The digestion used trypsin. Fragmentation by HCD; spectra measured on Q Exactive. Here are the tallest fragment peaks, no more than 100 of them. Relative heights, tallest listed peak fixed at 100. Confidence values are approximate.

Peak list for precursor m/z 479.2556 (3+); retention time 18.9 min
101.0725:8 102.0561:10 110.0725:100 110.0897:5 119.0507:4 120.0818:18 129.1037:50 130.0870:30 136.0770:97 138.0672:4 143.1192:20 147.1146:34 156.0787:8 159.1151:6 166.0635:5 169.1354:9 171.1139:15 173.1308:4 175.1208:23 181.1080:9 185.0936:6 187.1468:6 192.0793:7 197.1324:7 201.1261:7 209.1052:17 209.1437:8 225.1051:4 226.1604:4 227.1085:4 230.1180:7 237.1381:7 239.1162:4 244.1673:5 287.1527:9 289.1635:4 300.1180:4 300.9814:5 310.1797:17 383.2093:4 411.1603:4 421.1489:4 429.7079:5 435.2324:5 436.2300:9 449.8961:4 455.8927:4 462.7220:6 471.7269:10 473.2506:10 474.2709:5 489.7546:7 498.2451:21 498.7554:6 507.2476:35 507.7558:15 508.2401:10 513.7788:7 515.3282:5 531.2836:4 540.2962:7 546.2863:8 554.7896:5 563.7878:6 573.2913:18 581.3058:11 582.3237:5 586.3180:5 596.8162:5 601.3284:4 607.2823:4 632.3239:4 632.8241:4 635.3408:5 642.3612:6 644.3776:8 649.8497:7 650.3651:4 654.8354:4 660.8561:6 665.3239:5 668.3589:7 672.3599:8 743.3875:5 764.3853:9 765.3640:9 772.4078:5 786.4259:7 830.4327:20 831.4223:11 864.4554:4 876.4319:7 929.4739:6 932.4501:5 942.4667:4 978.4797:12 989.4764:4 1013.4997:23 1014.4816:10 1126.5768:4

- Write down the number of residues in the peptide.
  Its length is 12 residues.

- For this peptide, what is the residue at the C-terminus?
  K, lysine.

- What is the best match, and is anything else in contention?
  HTSRPESFAIYK [0.98]

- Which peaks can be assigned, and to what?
  immonium E (102.0561), immonium H (110.0725), immonium F (120.0818), y1-H2O (129.1037), y1-NH3 (130.0870), immonium Y (136.0770), y1 (147.1146), b2 (239.1162), y2 (310.1797), internal RPE (383.2093), b8-H2O 2+ (462.7220), b8 2+ (471.7269), p-H2O 3+ (473.2506), b9-H2O 2+ (498.2451), b9 2+ (507.2476), b10-H2O 2+ (554.7896), b10 2+ (563.7878), y11 2+ (649.8497), b8 (942.4667), b9 (1013.4997), b10 (1126.5768)